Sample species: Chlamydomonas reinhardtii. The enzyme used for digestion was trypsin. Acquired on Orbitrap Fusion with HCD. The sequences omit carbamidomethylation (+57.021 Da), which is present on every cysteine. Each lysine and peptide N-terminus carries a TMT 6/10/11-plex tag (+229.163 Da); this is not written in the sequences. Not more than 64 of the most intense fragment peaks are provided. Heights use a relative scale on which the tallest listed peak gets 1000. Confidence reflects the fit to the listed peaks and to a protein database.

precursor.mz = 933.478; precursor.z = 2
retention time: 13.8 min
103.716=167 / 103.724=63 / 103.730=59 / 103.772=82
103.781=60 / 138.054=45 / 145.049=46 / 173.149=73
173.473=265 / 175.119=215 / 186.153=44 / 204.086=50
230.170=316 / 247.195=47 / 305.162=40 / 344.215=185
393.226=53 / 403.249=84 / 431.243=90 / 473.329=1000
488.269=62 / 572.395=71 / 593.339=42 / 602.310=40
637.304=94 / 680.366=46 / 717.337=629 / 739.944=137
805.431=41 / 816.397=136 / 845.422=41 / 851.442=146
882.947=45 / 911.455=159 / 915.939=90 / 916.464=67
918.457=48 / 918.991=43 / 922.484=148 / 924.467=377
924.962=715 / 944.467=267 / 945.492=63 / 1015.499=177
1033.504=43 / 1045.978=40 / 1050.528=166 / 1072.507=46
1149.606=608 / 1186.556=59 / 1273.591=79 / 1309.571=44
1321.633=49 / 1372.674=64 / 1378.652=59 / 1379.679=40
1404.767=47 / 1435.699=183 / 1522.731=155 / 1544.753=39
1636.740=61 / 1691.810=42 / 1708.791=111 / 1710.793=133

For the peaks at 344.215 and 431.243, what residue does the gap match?
The peaks are 87.028 apart, matching serine (S) with residue mass 87.032.

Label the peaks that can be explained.
y1 = 175.119, tag ion = 230.170, y2-NH3 = 305.162, b1 = 344.215, y3 = 393.226, a2 = 403.249, b2 = 431.243, b3 = 488.269, y5 = 593.339, b5 = 602.310, y6 = 680.366, b6 = 717.337, b7 = 816.397, y8 = 851.442, a8 = 916.464, y9 = 922.484, parent-H2O++ = 924.467, parent-NH3++ = 924.962, b8 = 944.467, b9 = 1015.499, y10-NH3 = 1033.504, y10 = 1050.528, b10 = 1072.507, y11 = 1149.606, b11 = 1186.556, b12 = 1273.591, y13 = 1321.633, b13 = 1372.674, y14 = 1378.652, y15 = 1435.699, y16 = 1522.731, b15 = 1544.753, b16 = 1691.810

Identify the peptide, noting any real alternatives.
1. NSGGGDVQAGNSVTAFR: 90%

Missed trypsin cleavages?
No, none.

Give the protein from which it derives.
1,3-beta-glucan synthase (CHLRE_03g198200v5, A0A2K3DYT3), residues 210 to 226.

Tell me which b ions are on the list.
b1, b2, b3, b5, b6, b7, b8, b9, b10, b11, b12, b13, b15 and b16.